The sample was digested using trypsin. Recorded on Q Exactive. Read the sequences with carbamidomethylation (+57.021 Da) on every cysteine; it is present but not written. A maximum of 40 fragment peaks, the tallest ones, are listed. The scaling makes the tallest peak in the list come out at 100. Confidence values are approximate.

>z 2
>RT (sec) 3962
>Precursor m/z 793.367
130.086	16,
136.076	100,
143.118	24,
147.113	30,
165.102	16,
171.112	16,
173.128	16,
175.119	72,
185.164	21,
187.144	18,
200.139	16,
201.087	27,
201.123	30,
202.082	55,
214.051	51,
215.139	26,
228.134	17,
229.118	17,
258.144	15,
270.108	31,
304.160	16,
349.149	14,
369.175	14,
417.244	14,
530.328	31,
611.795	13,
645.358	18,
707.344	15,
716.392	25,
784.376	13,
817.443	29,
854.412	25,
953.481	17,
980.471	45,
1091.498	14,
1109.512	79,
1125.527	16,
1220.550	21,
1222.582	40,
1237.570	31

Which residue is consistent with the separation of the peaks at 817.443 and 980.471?
Here the gap is 163.028, a match for methionine (M) with dioxidation with its residue mass of 163.030.

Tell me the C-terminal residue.
R (arginine).

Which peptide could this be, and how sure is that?
SNFQEM[Dioxidation]TADLLER
Confidence in the match: 90%

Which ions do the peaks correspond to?
y(1)+ 175.119; internal DL-CO 201.123; b(2)+ 202.082; internal DL 229.118; y(2)+ 304.160; b(3)+ 349.149; y(3)+ 417.244; y(4)+ 530.328; y(5)+ 645.358; y(6)+ 716.392; y(7)+ 817.443; y(8)+ 980.471; y(9)-H2O+ 1091.498; y(9)+ 1109.512; y(10)-NH3+ 1220.550; y(10)+ 1237.570

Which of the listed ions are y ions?
y1, y2, y3, y4, y5, y6, y7, y8, y9 and y10.